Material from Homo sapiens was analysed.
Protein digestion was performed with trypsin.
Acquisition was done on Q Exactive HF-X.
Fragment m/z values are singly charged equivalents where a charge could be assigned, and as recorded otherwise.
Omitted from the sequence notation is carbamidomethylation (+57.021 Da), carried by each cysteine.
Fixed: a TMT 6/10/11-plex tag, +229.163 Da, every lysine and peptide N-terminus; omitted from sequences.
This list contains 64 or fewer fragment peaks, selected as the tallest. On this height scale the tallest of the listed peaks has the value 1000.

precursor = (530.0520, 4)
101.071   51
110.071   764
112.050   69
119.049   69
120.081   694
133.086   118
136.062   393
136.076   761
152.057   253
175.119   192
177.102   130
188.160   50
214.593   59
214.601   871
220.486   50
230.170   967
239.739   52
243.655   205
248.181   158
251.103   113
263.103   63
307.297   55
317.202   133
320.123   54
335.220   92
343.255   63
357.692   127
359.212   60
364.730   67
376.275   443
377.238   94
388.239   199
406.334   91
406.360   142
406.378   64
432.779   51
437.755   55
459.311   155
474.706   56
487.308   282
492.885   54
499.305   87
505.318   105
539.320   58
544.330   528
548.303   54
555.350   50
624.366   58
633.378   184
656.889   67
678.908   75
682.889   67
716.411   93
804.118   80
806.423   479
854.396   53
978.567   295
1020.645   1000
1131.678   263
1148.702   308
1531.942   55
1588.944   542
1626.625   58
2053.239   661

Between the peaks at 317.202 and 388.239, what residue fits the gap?
Difference 71.037, in line with alanine (A) (residue mass 71.037).

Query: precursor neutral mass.
2116.179 Da, the result of (m/z minus 1.00728) times 4.

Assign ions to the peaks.
y1+ +K 376.28, y2+ +E 505.32, y5+ +GKT 1020.65, y6+ +Q 1148.70, b1+ +S 317.20, b2+ +A 388.24, b3+ +V 487.31, b4+ +G 544.33, b6+ +FD 806.42, y6-NH3+ 1131.68, a3+ 459.31, internal GFD 320.12, imm. Q 101.07, imm. F 120.08, imm. Y 136.08, cleaved tag 230.17

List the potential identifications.
1. SAVGFDYQGKTEK 99%

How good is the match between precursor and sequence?
The error is +0.7 ppm, given a calculated m/z of 530.0516.

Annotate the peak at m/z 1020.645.
m/z 1020.645 is assigned as y5+, that is, the last 5 residues (GKTEK), charge 1+.

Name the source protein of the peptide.
Src substrate cortactin (CTTN, Q14247), residues 172 to 184.